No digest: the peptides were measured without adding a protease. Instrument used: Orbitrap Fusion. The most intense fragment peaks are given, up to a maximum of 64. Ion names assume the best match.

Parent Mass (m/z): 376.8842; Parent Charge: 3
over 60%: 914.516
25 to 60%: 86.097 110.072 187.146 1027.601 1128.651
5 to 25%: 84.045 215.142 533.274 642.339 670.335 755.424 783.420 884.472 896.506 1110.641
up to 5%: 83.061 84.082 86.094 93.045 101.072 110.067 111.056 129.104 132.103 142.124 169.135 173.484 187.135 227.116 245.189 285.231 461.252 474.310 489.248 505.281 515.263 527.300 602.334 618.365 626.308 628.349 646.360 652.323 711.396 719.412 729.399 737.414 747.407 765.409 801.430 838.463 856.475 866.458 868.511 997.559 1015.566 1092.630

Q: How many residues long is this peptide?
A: 10 amino acid residues.

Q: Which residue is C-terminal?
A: Residue: leucine or isoleucine (L/I).

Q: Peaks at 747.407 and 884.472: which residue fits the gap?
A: The distance between the peaks is 137.065, which fits the residue mass of histidine (H), 137.059.

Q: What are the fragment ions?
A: 132.103 is y_1 +I, 245.189 is y_2 +L, 914.516 is y_8, 1027.601 is y_9 +L, 215.142 is b_2 +TL, 646.360 is b_6, 747.407 is b_7 +T, 884.472 is b_8 +H, 997.559 is b_9 +L, 896.506 is y_8-H2O, 527.300 is b_5-H2O, 628.349 is b_6-H2O, 729.399 is b_7-H2O, 866.458 is b_8-H2O, 187.146 is a_2, 618.365 is a_6, 719.412 is a_7, 856.475 is a_8, 1128.651 is parent, 86.097 is L/I immonium, 110.072 is H immonium

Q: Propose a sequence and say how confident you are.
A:
1. TLSRSTTHLI - 0.99